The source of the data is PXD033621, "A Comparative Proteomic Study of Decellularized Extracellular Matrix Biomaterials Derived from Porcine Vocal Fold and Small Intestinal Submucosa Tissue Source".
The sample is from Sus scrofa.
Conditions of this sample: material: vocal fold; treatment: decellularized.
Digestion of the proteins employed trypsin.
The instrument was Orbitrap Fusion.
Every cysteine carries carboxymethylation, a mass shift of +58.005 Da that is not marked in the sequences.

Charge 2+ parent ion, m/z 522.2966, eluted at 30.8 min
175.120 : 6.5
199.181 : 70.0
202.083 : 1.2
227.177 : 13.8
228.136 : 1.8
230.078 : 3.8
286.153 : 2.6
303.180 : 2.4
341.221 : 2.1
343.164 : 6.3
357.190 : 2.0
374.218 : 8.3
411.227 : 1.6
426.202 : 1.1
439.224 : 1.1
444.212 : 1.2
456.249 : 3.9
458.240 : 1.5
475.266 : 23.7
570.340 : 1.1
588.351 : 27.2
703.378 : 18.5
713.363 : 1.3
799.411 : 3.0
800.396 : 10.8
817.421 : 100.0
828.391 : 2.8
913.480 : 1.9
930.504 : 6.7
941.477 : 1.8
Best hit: LINDLTAQR
How sure: 99%
Mods: none; Matched intensity: 97%; Bonds covered: 8 of 8
What each peak is:
y7	817.421
a2	199.181
y5	588.351
y4	475.266
y6	703.378
b2	227.177
y7-NH3	800.396
y3	374.218
y8	930.504
y1	175.120
int(IND)	343.164
b4	456.249
int(ND)	230.078
y7-H2O	799.411
y2-NH3	286.153
y2	303.180
b3	341.221
y3-NH3	357.190
y8-NH3	913.480
int(IN)	228.136
y4-NH3	458.240
int(NDLT)	444.212
int(ND-CO)	202.083
b4-NH3	439.224
y5-H2O	570.340